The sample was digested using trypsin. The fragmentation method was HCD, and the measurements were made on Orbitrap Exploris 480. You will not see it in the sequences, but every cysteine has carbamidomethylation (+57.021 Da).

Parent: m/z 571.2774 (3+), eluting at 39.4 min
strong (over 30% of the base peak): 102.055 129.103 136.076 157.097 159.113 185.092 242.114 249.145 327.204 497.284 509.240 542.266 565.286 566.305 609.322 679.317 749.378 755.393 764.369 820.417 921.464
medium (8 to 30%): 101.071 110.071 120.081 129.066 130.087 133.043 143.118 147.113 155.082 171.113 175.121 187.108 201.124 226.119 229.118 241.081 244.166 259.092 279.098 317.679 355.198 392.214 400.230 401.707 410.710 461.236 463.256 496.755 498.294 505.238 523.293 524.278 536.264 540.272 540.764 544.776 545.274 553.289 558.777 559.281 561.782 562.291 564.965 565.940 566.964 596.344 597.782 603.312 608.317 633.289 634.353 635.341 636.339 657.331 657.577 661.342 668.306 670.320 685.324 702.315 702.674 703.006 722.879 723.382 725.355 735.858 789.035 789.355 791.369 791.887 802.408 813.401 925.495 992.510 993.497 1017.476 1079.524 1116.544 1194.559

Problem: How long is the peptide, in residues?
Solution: Length: 17 residues.

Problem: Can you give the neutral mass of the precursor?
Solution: 1710.810 Da, which is the difference m/z − 1.00728 multiplied by 3.

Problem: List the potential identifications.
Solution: SPGIYN(deam)SATADNKTGSK (0.99)

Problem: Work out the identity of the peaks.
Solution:
- 542.266: y16^3
- 679.317: y13^2
- 129.103: y1-H2O
- 136.076: immonium Y
- 157.097: a2
- 764.369: y15^2
- 242.114: b3
- 820.417: y8
- 921.464: y9
- 185.092: b2
- 749.378: y7
- 327.204: a4
- 540.272: y11^2
- 597.782: y12^2
- 802.408: y8-H2O
- 147.113: y1
- 130.087: y1-NH3
- 735.858: y14^2
- 634.353: y6
- 392.214: y4
- 461.236: y9^2
- 401.707: y8-H2O^2
- 355.198: b4
- 1194.559: y12
- 702.315: b7-H2O
- 633.289: b6
- 992.510: y10
- 317.679: y6^2
- 410.710: y8^2
- 496.755: y10^2